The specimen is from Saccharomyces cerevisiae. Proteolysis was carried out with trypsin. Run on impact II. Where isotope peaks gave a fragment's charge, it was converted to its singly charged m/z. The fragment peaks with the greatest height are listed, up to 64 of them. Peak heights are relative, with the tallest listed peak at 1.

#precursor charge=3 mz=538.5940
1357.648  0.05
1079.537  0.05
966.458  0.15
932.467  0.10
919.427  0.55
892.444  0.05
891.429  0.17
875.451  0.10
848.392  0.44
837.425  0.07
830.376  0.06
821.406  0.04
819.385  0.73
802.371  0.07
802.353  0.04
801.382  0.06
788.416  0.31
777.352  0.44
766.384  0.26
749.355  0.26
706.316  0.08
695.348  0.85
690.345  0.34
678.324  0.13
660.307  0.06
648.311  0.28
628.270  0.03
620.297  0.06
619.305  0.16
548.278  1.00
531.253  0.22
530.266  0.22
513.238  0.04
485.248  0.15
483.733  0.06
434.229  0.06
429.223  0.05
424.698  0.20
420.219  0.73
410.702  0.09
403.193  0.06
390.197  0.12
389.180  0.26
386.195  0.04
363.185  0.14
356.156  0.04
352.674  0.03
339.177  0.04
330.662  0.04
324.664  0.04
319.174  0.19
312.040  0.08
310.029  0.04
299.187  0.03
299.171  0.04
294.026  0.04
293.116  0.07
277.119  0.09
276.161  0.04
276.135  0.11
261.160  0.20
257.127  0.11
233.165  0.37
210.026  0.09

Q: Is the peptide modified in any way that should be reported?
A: Modifications to report: none.

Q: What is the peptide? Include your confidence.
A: AARGEYEAAFQTSGR
Certainty: 99%

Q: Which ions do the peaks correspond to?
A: 276.135 is internal-FQ | 293.116 is internal-EY | 299.187 is b3 | 319.174 is y3 | 324.664 is b6 2+ | 339.177 is b4-NH3 | 389.180 is b7 2+ | 403.193 is y4-NH3 | 410.702 is y8-NH3 2+ | 420.219 is y4 | 424.698 is b8 2+ | 483.733 is y9 2+ | 485.248 is b5 | 530.266 is y5-H2O | 531.253 is y5-NH3 | 548.278 is y5 | 648.311 is b6 | 678.324 is y6-NH3 | 695.348 is y6 | 749.355 is y7-NH3 | 766.384 is y7 | 777.352 is b7 | 830.376 is b8-H2O | 837.425 is y8 | 848.392 is b8 | 891.429 is a9 | 919.427 is b9 | 966.458 is y9

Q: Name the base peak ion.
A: At m/z 548.278: y5, corresponding to the last 5 residues (QTSGR), charge 1+.

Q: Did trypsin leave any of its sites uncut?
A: The enzyme failed to cut after R3, giving a count of 1.